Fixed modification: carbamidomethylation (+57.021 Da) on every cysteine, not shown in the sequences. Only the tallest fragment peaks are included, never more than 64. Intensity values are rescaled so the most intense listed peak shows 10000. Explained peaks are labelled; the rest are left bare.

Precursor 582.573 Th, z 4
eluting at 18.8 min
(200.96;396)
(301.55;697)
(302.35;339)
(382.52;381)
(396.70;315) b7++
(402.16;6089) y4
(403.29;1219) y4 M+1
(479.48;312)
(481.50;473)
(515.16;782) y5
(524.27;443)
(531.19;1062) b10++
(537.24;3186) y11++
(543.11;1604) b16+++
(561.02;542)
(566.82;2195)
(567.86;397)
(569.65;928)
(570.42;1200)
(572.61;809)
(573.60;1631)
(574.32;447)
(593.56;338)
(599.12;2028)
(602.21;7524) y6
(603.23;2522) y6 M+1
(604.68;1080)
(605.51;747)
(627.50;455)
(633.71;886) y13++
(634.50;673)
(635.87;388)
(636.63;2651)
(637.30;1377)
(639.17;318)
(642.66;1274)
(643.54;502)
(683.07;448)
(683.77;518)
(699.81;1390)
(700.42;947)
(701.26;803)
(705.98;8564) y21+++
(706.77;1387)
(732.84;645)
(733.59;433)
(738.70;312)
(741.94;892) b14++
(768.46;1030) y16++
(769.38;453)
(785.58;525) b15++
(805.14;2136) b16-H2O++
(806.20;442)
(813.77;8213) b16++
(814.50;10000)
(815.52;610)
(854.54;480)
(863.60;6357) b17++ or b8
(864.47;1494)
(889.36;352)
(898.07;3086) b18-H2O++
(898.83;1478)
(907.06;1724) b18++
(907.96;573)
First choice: LVDEHVVAVVGHLNSGVSIPASK, probability 99%
Monoisotopic mass: 2326.2645 Da; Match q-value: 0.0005; Order not shown by the fragments: L1-V2, D3-V7, A8-V10, G11-H12, L13-N14, P20-K23

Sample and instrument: Microbial isolates from water of two industrial radionuclide storage pools were cultured and identified by tandem mass spectrometry proteotyping (phylopeptidomics). Each isolate proteome was analysed to determine its taxonomy, with no experimental comparison between conditions. Protein cleavage by trypsin. Instrument for these spectra: LTQ Orbitrap. Fragment m/z values are accurate only to about 0.5.